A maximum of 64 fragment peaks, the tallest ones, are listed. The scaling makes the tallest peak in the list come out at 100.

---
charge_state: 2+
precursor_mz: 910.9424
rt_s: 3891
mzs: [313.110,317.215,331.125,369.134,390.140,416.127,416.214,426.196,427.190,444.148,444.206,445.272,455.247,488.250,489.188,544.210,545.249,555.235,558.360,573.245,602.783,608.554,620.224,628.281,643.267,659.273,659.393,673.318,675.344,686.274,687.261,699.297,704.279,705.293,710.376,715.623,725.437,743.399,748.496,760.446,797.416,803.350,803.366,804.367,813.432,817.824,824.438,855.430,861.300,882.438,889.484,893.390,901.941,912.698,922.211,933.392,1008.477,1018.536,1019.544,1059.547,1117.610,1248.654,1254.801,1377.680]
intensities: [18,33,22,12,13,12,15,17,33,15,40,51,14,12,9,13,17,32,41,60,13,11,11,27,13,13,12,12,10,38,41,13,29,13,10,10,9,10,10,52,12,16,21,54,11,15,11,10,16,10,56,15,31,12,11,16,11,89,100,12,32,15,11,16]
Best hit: NDTLEMVEETTLQGLK
Est. probability: 0.99
PTMs: none
Elemental formula: C76H129N19O30S
Intensity explained: 62%
Precursor neutral mass: 1819.870 Da
Order not shown by the fragments: N1-T3, G14-K16
Peak labels: y9 isotope = 1019.544, y9 = 1018.536, b5 = 573.245, y8 = 889.484, y7 = 760.446, y4 = 445.272, b6-NH3 = 687.261, y5 = 558.360, b4 = 444.206, b6-H2O = 686.274, y3 = 317.215, b4-NH3 = 427.190, y10 = 1117.610, b5-H2O = 555.235, precursor-H2O 2+ = 901.941, b6 = 704.279, b3 = 331.125, b7 = 803.366, b3-H2O = 313.110, b4-H2O = 426.196, a5 = 545.249, y12 = 1377.680, y11 = 1248.654, y6 = 659.393

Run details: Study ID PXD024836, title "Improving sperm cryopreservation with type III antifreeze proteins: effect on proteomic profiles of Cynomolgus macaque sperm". Recorded for this sample: organism: Macaca fascicularis; material: sperm. The peptides result from digestion with trypsin. The data come from timsTOF Pro.